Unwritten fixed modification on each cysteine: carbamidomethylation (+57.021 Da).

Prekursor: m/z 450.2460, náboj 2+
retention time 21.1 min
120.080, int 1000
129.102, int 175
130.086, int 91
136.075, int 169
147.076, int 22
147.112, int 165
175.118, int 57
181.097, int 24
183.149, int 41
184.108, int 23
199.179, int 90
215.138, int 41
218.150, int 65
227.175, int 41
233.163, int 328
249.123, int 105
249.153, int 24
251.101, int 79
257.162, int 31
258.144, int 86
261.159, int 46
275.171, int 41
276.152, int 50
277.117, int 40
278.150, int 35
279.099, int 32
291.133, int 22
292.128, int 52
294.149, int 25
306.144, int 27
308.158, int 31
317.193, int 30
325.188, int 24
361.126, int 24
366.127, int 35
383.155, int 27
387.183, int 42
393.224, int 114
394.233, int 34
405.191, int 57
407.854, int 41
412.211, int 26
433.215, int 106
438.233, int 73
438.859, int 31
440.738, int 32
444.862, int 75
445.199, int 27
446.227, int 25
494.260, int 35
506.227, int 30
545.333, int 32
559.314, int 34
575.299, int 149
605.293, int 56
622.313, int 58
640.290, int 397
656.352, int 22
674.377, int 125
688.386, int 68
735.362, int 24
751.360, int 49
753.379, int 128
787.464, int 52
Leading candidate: NPIGLEEK - near certain
Modifications: none; Molecular formula: C39H66N10O14; Calculated monoisotopic mass: 898.4760 Da; Cleavages seen: 6 of 7; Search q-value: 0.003; From protein: INTegrator complex Subunit homolog (ints-4, O18167); Location: 903-910
Annotation: 147.112 = y1, 276.152 = y2, 405.191 = y3, 575.299 = y5, 688.386 = y6, 393.224 = y7++, 325.188 = b3, 753.379 = b7, 129.102 = y1-H2O, 130.086 = y1-NH3, 258.144 = y2-H2O, 387.183 = y3-H2O, 308.158 = b3-NH3, 735.362 = b7-H2O, 184.108 = a2

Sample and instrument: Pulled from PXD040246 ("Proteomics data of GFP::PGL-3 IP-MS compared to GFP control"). The sample was prepared from Caenorhabditis elegans. Protease for the digest: trypsin. Note that the data were acquired on Orbitrap Exploris 480 with HCD fragmentation.